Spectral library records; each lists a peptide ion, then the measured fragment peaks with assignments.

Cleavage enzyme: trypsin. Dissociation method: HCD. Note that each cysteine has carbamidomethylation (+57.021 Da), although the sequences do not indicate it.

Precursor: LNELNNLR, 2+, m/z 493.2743
110.07 ... 100
114.84 ... 14
120.08 ... 28
129.10 ... 81
136.08 ... 41
147.11 ... 26
175.12 ... 41 (y1)
183.11 ... 35
211.11 ... 22 (b2-NH3)
219.12 ... 25
228.13 ... 48 (b2)
251.15 ... 19
279.15 ... 50
402.25 ... 15 (y3)
435.66 ... 15
516.29 ... 63 (y4)
517.28 ... 17
629.37 ... 47 (y5)
758.42 ... 89 (y6)
855.42 ... 27
872.46 ... 63 (y7)
Chance of being right: 99%